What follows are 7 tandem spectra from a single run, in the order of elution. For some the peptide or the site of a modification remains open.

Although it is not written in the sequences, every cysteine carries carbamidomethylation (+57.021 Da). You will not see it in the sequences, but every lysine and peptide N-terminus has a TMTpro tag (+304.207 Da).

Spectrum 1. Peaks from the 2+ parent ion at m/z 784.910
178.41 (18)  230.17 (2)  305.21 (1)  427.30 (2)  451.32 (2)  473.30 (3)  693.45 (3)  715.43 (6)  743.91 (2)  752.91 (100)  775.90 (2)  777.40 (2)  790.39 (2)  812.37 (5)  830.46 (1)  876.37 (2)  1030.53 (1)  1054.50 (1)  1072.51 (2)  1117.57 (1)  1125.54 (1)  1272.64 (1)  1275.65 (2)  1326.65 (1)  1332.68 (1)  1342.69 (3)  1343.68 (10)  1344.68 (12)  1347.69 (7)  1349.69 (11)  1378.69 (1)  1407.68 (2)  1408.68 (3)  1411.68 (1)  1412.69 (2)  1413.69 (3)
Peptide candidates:
1. M[Oxidation]SAEDIEK, carrying a sodium ion in place of a proton (+21.982 Da) at an undetermined site, probability 40%
Assignments:
451.32 → y1
715.43 → y3
830.46 → y4
1030.53 → y6
1117.57 → y7
790.39 → b5-CH4SO
1054.50 → b7-CH4SO
752.91 → p-CH4SO(2+)
775.90 → p-H2O(2+)
305.21 → whole tag

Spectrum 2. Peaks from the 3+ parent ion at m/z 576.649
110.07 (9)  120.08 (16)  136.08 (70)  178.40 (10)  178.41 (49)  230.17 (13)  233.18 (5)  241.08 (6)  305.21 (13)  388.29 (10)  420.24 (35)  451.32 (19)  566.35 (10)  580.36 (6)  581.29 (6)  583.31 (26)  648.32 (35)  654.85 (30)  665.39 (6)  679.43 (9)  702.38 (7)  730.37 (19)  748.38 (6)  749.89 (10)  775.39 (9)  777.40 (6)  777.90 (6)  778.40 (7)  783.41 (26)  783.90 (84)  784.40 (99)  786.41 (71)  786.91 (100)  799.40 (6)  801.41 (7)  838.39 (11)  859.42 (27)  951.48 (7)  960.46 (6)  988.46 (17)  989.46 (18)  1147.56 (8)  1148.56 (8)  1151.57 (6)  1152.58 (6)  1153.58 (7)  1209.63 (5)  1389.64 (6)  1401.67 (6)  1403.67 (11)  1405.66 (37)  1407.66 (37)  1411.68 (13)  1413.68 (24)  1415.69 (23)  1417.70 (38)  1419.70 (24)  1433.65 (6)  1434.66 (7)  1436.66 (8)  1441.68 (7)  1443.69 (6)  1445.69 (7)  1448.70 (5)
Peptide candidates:
1. DVTYLTEEK, carrying a sodium ion in place of a proton (+21.982 Da) at an undetermined site, probability 30%
Assignments:
451.32 → y1
580.36 → y2
1209.63 → y7
654.85 → y8(2+)
420.24 → b1
136.08 → Imm-Y
305.21 → whole tag

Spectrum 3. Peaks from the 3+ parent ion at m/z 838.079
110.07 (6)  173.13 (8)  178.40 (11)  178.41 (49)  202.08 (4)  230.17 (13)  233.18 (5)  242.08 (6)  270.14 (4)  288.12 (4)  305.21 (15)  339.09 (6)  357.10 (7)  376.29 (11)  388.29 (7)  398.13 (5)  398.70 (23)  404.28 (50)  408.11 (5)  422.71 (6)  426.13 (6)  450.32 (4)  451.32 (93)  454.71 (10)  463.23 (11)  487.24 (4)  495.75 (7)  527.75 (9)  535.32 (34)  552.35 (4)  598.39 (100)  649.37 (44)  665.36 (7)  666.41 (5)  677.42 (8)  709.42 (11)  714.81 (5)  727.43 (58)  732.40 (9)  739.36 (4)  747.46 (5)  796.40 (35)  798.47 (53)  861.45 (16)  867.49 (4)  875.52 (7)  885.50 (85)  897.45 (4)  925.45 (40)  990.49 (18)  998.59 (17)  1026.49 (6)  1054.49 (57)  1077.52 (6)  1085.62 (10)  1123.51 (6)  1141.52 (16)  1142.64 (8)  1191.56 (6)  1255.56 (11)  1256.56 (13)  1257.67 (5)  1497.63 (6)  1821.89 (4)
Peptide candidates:
1. VM[Oxidation]NMEESNN[Deamidated]GSLSAEFK, probability 60%
2. VMNM[Oxidation]EESNNGSLSAEFK at M+1, probability 25%
Assignments for the leading candidate:
451.32 → y1
598.39 → y2
727.43 → y3
798.47 → y4
885.50 → y5
998.59 → y6
1085.62 → y7
1142.64 → y8
1257.67 → y9
404.28 → b1
665.36 → b3
796.40 → b4
925.45 → b5
1054.49 → b6
1141.52 → b7
1255.56 → b8
709.42 → y3-H2O
867.49 → y5-H2O
732.40 → b4-CH4SO
861.45 → b5-CH4SO
990.49 → b6-CH4SO
1077.52 → b7-CH4SO
1123.51 → b7-H2O
1191.56 → b8-CH4SO
1497.63 → b11-NH3
376.29 → a1
897.45 → a5
1026.49 → a6
202.08 → int(SN)
288.12 → int(SAE)
305.21 → whole tag
1256.56 → b8 M+1

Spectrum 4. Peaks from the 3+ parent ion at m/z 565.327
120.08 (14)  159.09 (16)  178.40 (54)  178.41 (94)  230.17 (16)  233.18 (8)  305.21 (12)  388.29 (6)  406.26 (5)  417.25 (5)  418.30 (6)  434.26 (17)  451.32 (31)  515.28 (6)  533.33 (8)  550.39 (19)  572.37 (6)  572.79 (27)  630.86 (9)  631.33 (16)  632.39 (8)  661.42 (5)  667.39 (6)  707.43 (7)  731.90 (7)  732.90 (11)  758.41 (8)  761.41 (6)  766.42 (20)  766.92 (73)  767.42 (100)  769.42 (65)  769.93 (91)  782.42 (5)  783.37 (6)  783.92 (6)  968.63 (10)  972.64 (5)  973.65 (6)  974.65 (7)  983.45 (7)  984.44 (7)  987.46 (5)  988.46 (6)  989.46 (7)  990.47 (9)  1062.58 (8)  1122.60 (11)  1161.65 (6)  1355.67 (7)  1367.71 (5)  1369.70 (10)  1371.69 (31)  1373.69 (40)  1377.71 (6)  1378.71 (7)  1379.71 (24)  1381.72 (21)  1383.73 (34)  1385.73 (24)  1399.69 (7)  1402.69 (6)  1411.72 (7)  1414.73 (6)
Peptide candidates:
1. EVVFVEDVK, carrying a sodium ion in place of a proton (+21.982 Da) at an undetermined site, probability 40%
Assignments:
451.32 → y1
550.39 → y2
1062.58 → y6
1161.65 → y7
630.86 → y8(2+)
434.26 → b1
533.33 → b2
632.39 → b3
406.26 → a1
120.08 → Imm-F
305.21 → whole tag

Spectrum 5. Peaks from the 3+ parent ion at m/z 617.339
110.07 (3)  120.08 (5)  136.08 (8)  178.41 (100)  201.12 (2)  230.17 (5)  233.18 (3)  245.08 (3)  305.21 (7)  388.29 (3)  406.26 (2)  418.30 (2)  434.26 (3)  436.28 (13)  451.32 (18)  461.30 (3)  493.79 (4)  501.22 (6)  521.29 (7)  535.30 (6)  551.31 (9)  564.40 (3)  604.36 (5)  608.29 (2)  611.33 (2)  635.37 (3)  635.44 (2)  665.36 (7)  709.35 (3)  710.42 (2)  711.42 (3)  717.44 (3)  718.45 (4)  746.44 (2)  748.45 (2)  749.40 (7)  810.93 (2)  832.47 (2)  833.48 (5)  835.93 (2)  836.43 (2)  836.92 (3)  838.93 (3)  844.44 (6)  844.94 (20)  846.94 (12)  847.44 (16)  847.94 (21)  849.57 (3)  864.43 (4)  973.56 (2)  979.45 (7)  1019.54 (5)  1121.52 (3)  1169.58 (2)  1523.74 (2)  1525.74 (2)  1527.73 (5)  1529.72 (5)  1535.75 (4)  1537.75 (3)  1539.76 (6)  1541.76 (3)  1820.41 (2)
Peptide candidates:
1. TDLDDDITALK + a sodium ion in place of a proton (+21.982 Da) (site open), probability 90%
Assignments:
451.32 → y1
564.40 → y2
635.44 → y3
849.57 → y5
493.79 → y6(2+)
551.31 → y7(2+)
665.36 → y9(2+)
406.26 → b1
521.29 → b2
749.40 → b4
864.43 → b5
836.43 → a5
611.33 → p-H2O(3+)
305.21 → whole tag

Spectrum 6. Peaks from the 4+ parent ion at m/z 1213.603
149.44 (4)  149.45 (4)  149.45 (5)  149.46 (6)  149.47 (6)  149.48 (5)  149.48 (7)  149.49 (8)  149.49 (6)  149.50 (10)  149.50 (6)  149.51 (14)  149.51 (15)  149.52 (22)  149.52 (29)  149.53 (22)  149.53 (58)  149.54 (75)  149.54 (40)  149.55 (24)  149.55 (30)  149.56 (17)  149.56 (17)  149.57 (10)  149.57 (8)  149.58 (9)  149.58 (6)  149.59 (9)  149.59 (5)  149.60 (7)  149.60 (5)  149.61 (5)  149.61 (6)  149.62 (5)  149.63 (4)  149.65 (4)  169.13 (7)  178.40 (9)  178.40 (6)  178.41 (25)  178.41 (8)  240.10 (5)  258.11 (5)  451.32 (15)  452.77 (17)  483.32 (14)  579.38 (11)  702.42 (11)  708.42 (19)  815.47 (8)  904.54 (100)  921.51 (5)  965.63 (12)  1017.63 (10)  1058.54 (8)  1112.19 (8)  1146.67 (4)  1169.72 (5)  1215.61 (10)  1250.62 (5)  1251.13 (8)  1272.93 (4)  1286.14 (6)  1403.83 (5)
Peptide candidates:
1. LKN[Deamidated]GFPHPEPDCNPSEAASEESNSEIEQEIPVEQK at M+2, probability 90%
Modifications: deamidation on N3
Assignments:
451.32 → y1
579.38 → y2
708.42 → y3
904.54 → y5
452.77 → y5(2+)
1017.63 → y6
1146.67 → y7
965.63 → b3
483.32 → b3(2+)
1169.72 → b5
1403.83 → b7
702.42 → b7(2+)
815.47 → b9(2+)
921.51 → b11(2+)
1058.54 → b13(2+)
1250.62 → b17(2+)
1286.14 → b18(2+)
1251.13 → b17(2+) M+1

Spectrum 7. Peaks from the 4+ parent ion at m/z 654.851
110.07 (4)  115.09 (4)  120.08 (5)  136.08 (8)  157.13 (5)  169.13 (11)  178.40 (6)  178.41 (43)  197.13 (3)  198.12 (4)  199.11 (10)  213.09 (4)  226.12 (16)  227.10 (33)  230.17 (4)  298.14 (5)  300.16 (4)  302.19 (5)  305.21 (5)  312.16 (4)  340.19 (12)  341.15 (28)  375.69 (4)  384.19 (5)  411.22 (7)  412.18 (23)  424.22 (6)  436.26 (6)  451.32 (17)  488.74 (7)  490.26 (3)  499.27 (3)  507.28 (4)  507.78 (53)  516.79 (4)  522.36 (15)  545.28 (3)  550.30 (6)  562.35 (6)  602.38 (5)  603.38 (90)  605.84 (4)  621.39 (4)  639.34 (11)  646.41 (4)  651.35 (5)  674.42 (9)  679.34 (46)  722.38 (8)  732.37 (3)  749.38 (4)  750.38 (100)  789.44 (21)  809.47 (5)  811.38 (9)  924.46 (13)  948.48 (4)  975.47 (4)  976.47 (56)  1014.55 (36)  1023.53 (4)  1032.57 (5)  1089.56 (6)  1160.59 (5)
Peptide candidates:
1. MGGEAPELALDPVPQDAST[Dehydrated]K, probability 50%
2. MGGEAPELALDPVPQDAS[Dehydrated]TK, probability 35%
Too few site-determining ions to place the modification firmly.
Assignments for the leading candidate:
451.32 → y1
621.39 → y3
1032.57 → y7
516.79 → y7(2+)
436.26 → b1
550.30 → b3
679.34 → b4
750.38 → b5
976.47 → b7
1089.56 → b8
1160.59 → b9
603.38 → y3-H2O
302.19 → y3-H2O(2+)
674.42 → y4-H2O
789.44 → y5-H2O
1014.55 → y7-H2O
507.78 → y7-H2O(2+)
605.84 → y9-H2O(2+)
732.37 → b5-H2O
651.35 → a4
722.38 → a5
948.48 → a7
169.13 → int(PV-CO)
197.13 → int(PV)
198.12 → int(PQ-CO)
199.11 → int(PE-CO)
213.09 → int(DP)
226.12 → int(PQ)
227.10 → int(PE)
298.14 → int(EAP)
300.16 → int(ALD)
312.16 → int(DPV)
340.19 → int(PEL)
341.15 → int(PQD)
411.22 → int(APEL)
412.18 → int(PQDA)
639.34 → int(PELALD)
305.21 → whole tag

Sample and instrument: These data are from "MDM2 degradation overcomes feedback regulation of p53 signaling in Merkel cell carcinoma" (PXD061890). The sample material stems from Homo sapiens. The study tests whether degrading MDM2 (KTX-049, KT-253) activates p53 more potently than inhibiting it (DS-3032) in Merkel cell carcinoma. In this dataset, virus-positive MCC cell lines MKL-1 and WaGa were treated in triplicate with DMSO, KTX-049 or DS-3032 for 1 or 24 h. Their proteomes were profiled by TMT multiplexing, with each run being one fraction of a cell-line plex. Proteins were subjected to digestion with trypsin. Tandem mass spectra were obtained on Orbitrap Fusion Lumos by means of HCD fragmentation.